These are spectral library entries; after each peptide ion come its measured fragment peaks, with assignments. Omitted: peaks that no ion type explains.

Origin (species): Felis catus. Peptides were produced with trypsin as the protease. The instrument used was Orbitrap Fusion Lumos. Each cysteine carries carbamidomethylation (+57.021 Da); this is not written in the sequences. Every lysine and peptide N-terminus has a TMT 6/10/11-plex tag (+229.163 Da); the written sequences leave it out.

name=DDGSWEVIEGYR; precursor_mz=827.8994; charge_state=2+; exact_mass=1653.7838
mz[395.202]=999 (y_3)
mz[920.398]=916 (b_6 M+1)
mz[919.395]=903 (b_6)
mz[460.222]=785 (b_2)
mz[230.169]=649 (intact tag)
mz[175.118]=582 (y_1)
mz[1018.463]=467 (b_7)
mz[345.196]=462 (b_1)
mz[1195.567]=393 (y_10)
mz[136.075]=335 (imm Y)
mz[604.275]=312 (b_4)
mz[790.350]=278 (b_5)
mz[158.092]=260 (y_1-NH3)
mz[1132.548]=247 (b_8 M+1)
mz[736.397]=234 (y_6)
mz[891.399]=214 (a_6)
mz[378.175]=194 (y_3-NH3)
mz[1131.543]=179 (b_8)
mz[517.244]=151 (b_3)
mz[1260.592]=140 (b_9)
Reliability: high, 99%

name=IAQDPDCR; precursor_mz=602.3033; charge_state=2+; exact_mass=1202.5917
mz[335.149]=999 (y_2)
mz[657.376]=894 (b_4)
mz[547.229]=576 (y_4)
mz[230.170]=571 (intact tag)
mz[869.455]=376 (b_6)
mz[315.259]=171 (a_1)
mz[175.119]=169 (y_1)
mz[343.254]=125 (b_1)
mz[414.290]=99 (b_2)
mz[318.122]=81 (y_2-NH3)
mz[542.349]=77 (b_3)
mz[213.086]=70 (DP internal)
mz[861.347]=65 (y_7)
Reliability: high, 99%

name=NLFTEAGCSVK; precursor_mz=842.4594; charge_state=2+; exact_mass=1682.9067
mz[230.169]=999 (intact tag)
mz[376.275]=660 (y_1)
mz[1080.551]=370 (y_8)
mz[1227.625]=319 (y_9)
mz[834.451]=312 (b_5)
mz[850.459]=312 (y_6)
mz[344.212]=308 (b_1)
mz[429.302]=272 (a_2)
mz[604.364]=227 (b_3)
mz[457.296]=199 (b_2)
mz[779.431]=189 (y_5)
mz[120.080]=98 (imm F)
Reliability: high, 99%

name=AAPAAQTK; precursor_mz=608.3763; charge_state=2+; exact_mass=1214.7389
mz[844.506]=999 (y_6)
mz[372.243]=679 (b_2)
mz[301.206]=440 (b_1)
mz[230.169]=379 (intact tag)
mz[915.543]=317 (y_7)
mz[344.249]=215 (a_2)
mz[477.322]=189 (y_2)
mz[605.380]=173 (y_3)
mz[376.275]=162 (y_1)
mz[676.417]=161 (y_4)
mz[273.212]=133 (a_1)
mz[611.369]=122 (b_5)
mz[739.428]=116 (b_6)
mz[747.454]=101 (y_5)
mz[540.333]=93 (b_4)
mz[422.757]=64 (y_6++)
mz[840.474]=61 (b_7)
mz[599.862]=58 (prec-NH3++)
mz[599.370]=52 (prec-H2O++)
mz[458.275]=48 (y_7++)
mz[512.338]=36 (a_4)
mz[583.376]=30 (a_5)
mz[240.133]=29 (APA internal)
mz[588.354]=27 (y_3-NH3)
mz[169.097]=26 (AP internal)
mz[469.296]=25 (b_3)
mz[827.480]=24 (y_6-NH3)
mz[826.496]=22 (y_6-H2O)
mz[711.432]=22 (a_6)
mz[368.192]=19 (PAAQ internal)
Reliability: high, 99%

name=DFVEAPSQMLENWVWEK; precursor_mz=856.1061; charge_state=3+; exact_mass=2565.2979
mz[791.411]=999 (b_5)
mz[691.396]=916 (y_3)
mz[376.275]=739 (y_1)
mz[720.375]=552 (b_4)
mz[487.307]=486 (y_2-H2O)
mz[230.170]=409 (intact tag)
mz[505.317]=398 (y_2)
mz[790.464]=341 (y_4)
mz[120.080]=306 (imm F)
mz[313.150]=202 (PSQ internal)
mz[1103.554]=194 (b_8)
mz[591.333]=191 (b_3)
mz[295.140]=171 (PSQ-H2O internal)
mz[159.091]=156 (imm W)
mz[492.266]=111 (b_2)
mz[1090.592]=107 (y_6)
mz[1234.599]=95 (b_9)
mz[101.070]=92 (imm Q)
mz[243.133]=89 (LE internal)
Reliability: high, 99%

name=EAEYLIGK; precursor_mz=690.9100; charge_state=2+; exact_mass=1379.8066
mz[230.169]=999 (intact tag)
mz[433.296]=805 (y_2)
mz[835.438]=668 (b_5)
mz[722.354]=624 (b_4)
mz[948.520]=513 (b_6)
mz[559.290]=449 (b_3)
mz[546.380]=441 (y_3)
mz[359.212]=434 (b_1)
mz[822.525]=383 (y_5)
mz[1022.603]=372 (y_7)
mz[376.275]=361 (y_1)
mz[430.249]=288 (b_2)
mz[659.463]=204 (y_4)
mz[951.569]=195 (y_6)
mz[681.904]=156 (prec-H2O++)
mz[331.217]=153 (a_1)
mz[531.296]=131 (a_3)
mz[694.359]=113 (a_4)
mz[1005.535]=104 (b_7)
mz[807.442]=85 (a_5)
Reliability: high, 99%